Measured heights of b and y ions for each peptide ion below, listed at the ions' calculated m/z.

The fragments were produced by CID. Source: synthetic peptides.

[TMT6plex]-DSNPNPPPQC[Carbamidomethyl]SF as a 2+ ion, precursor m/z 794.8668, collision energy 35
345.197 2 b(1)
413.149 2 y(3)
432.229 1 b(2)
546.272 14 b(3)
638.260 2 y(5)
643.325 1 b(4)
735.313 8 y(6)
757.368 100 b(5)
832.366 98 y(7)
854.421 8 b(6)
951.473 1 b(7)
1043.462 10 y(9)
1176.585 4 b(9)
1244.536 2 y(11)

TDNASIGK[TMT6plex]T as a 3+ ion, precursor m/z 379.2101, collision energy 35
120.066 6 y(1)
217.082 7 b(2)
267.676 1 y(3)++
324.218 33 y(4)++
331.125 4 b(3)
367.734 100 y(5)++
460.274 49 y(7)++
489.194 4 b(5)
508.782 89 b(8)++
517.788 22 y(8)++

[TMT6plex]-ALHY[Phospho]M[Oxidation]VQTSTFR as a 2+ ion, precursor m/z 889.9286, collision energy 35
301.207 64 b(1)
322.187 16 y(2)
370.190 3 y(6)++
414.291 100 b(2)
419.725 3 y(7)++
423.235 18 y(3)
493.242 8 y(8)++
510.267 59 y(4)
520.746 5 b(6)++
551.350 74 b(3)
584.775 23 b(7)++
611.315 94 y(5)
614.757 10 y(9)++
635.299 13 b(8)++
678.815 4 b(9)++
683.286 21 y(10)++
729.339 9 b(10)++
739.373 76 y(6)
794.380 74 b(4)
838.442 49 y(7)
941.415 16 b(5)
985.477 26 y(8)
1040.484 30 b(6)
1168.542 48 b(7)
1228.507 55 y(9)
1269.590 10 b(8)
1356.622 5 b(9)
1365.566 76 y(10)
1457.670 2 b(10)
1478.650 51 y(11)
1604.738 16 b(11)

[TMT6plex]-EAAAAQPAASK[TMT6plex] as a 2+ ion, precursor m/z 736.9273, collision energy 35
351.721 5 y(5)++
359.213 15 b(1)
376.276 23 y(1)
415.750 2 y(6)++
430.250 20 b(2)
451.269 1 y(7)++
463.308 14 y(2)
501.287 26 b(3)
522.306 3 y(9)++
534.345 32 y(3)
557.825 4 y(10)++
572.324 40 b(4)
605.382 9 y(4)
643.361 44 b(5)
702.435 100 y(5)
771.420 68 b(6)
830.493 18 y(6)
868.473 2 b(7)
901.530 21 y(7)
939.510 7 b(8)
972.568 21 y(8)
1010.547 9 b(9)
1043.605 12 y(9)
1097.579 6 b(10)
1114.642 15 y(10)

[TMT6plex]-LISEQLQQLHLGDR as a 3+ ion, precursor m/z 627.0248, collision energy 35
230.629 3 y(4)++
290.146 3 y(2)
299.159 12 y(5)++
343.254 7 b(1)
347.167 25 y(3)
355.701 5 y(6)++
419.730 3 y(7)++
456.338 29 b(2)
460.251 41 y(4)
483.759 4 y(8)++
540.301 11 y(9)++
543.370 17 b(3)
597.310 80 y(5)
604.331 7 y(10)++
668.852 3 y(11)++
672.413 37 b(4)
710.394 91 y(6)
712.368 7 y(12)++
766.954 26 b(11)++
768.910 6 y(13)++
795.464 8 b(12)++
800.472 100 b(5)
838.453 55 y(7)
852.978 54 b(13)++
913.556 41 b(6)
966.512 29 y(8)
1041.614 15 b(7)
1079.596 6 y(9)
1169.673 7 b(8)
1282.757 10 b(9)

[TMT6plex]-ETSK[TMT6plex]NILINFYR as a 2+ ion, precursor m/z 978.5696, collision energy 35
338.182 5 y(2)
359.213 11 b(1)
460.260 6 b(2)
485.251 8 y(3)
526.798 10 y(8)++
547.292 5 b(3)
566.342 17 b(6)++
599.294 34 y(4)
622.884 30 b(7)++
679.426 24 b(8)++
705.427 6 y(9)++
712.378 18 y(5)
736.448 65 b(9)++
748.943 9 y(10)++
799.467 100 y(11)++
809.982 45 b(10)++
825.462 29 y(6)
891.514 35 b(11)++
904.550 16 b(4)
938.546 19 y(7)
1018.593 31 b(5)
1052.589 19 y(8)
1131.677 29 b(6)
1244.761 31 b(7)
1357.846 40 b(8)
1409.847 9 y(9)
1471.888 13 b(9)
1496.879 13 y(10)
1597.926 31 y(11)
1618.957 13 b(10)
1782.020 33 b(11)

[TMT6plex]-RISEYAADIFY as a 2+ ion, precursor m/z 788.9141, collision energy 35
329.150 7 y(2)
439.750 1 b(5)++
475.269 4 b(6)++
510.787 6 b(7)++
568.301 96 b(8)++
586.387 5 b(3)
624.843 68 b(9)++
628.298 3 y(5)
698.377 100 b(10)++
699.335 17 y(6)
715.430 4 b(4)
862.398 2 y(7)
878.493 3 b(5)
949.530 4 b(6)
1020.568 4 b(7)
1135.594 13 b(8)
1248.679 15 b(9)
1395.747 2 b(10)

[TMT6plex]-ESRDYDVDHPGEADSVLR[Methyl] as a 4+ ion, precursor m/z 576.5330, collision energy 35
189.135 2 y(1)
302.219 2 y(2)
359.213 6 b(1)
401.287 2 y(3)
440.722 3 b(5)++
449.544 7 b(9)+++
479.254 100 y(9)++
481.895 1 b(10)+++
488.319 12 y(4)
498.235 15 b(6)++
500.902 9 b(11)+++
543.916 20 b(12)+++
547.769 5 b(7)++
567.929 3 y(15)+++
603.346 10 y(5)
605.297 40 y(11)++
605.938 33 b(14)+++
634.948 2 b(15)+++
648.973 12 y(17)+++
654.831 5 y(12)++
667.971 1 b(16)+++
674.383 76 y(6)
705.666 1 b(17)+++
717.373 2 b(4)
793.876 2 y(14)++
803.426 9 y(7)
851.389 1 y(15)++
860.447 13 y(8)
957.500 4 y(9)
995.463 1 b(6)
1209.586 1 y(11)

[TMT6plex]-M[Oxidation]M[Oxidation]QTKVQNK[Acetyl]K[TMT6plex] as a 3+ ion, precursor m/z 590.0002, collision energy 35
273.694 3 y(2)++
330.716 8 y(3)++
376.276 80 y(1)
377.206 26 b(1)
394.745 22 y(4)++
441.225 46 b(5)++
444.279 5 y(5)++
490.759 60 b(6)++
508.327 7 y(6)++
524.241 18 b(2)
546.381 76 y(2)
554.788 46 b(7)++
558.851 98 y(7)++
611.810 21 b(8)++
622.880 32 y(8)++
652.300 4 b(3)
660.424 100 y(3)
696.398 3 y(9)++
696.862 36 b(9)++
753.347 2 b(4)
788.483 89 y(4)
881.442 4 b(5)
887.551 31 y(5)
980.511 12 b(6)
1108.569 2 b(7)